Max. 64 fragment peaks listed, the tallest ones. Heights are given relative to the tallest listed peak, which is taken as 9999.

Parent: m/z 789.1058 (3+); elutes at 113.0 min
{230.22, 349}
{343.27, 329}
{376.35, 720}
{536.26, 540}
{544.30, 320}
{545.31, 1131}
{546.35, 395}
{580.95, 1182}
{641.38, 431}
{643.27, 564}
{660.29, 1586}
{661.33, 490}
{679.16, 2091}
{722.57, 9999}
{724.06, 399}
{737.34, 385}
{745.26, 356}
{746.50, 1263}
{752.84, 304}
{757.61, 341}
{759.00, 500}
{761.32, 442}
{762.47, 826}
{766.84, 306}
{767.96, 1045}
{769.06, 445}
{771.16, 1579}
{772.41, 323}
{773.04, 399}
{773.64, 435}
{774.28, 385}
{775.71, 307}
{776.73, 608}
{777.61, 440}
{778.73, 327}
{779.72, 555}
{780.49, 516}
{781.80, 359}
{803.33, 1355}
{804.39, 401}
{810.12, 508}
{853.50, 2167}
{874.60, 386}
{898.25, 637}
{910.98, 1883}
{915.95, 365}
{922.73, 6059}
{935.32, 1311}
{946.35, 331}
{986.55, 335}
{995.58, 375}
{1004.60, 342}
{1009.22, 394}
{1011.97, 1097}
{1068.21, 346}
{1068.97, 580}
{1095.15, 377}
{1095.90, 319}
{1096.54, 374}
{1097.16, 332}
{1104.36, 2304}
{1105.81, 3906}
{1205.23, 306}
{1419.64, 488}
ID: [+229.1629]-LSDDFDSPVK[+229.1629]GPLC[+57.0215]K[+229.1629]
Certainty: 99%
PTMs: a TMT 6/10/11-plex tag on the N-terminus, a TMT 6/10/11-plex tag on K10, carbamidomethylation on C14 and a TMT 6/10/11-plex tag on K15 | Molecular formula: C97[13C]12H176N21[15N]3O31S | Calculated mass: 2364.2968 Da | Backbone bonds with an ion: 10 of 14 | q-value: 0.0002 | Species: Homo sapiens | Precursor neutral mass: 2364.296 Da
Annotated peaks:
b1	343.27
y1	376.35
y2	536.26
b3	545.31
b3+i	546.35
y6^2	580.95
b4	660.29
b4+i	661.33
y8^2	679.16
y9^2	722.57
y4	746.50
y10-H2O^2	771.16
y5	803.33
y5+i	804.39
y11^2	853.50
y12^2	910.98
b6	922.73
b14^2	995.58
y14^2	1011.97

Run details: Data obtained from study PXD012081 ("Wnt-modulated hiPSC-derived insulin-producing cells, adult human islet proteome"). organism=Homo sapiens. Recorded for this sample: run type: fraction series; material: hiPSC-derived pancreatic endocrine cells and adult pancreatic islets (mixed in TMT pool); extract: basic pH reversed-phase peptide fraction. Digestion was done with trypsin. How were the spectra acquired? On Orbitrap Fusion, using CID. MS2 resolution: low (0.5 m/z tolerance).